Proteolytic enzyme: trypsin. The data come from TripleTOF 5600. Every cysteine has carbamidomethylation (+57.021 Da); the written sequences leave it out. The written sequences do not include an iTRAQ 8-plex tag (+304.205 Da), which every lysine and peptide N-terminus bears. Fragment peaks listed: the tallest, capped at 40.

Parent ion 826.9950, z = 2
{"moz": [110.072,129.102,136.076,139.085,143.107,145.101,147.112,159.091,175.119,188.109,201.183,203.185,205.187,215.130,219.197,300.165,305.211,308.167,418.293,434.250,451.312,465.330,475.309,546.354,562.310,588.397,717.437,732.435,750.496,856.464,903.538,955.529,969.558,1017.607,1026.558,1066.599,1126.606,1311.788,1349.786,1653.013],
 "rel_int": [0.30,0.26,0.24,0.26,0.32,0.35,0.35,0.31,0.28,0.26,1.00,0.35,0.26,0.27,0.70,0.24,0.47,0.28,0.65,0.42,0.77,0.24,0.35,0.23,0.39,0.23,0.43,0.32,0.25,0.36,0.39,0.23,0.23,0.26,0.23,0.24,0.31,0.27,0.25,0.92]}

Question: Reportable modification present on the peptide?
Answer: None to report.

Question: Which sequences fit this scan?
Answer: IGLEWLWK
How sure: 95%

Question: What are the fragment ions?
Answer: 159.091 [immonium W] | 305.211 [intact tag] | 418.293 [b1] | 451.312 [y1] | 475.309 [b2] | 588.397 [b3] | 717.437 [b4] | 750.496 [y3] | 903.538 [b5]

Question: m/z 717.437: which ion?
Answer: It is b4 at m/z 717.437: the first 4 residues (IGLE), charge 1+.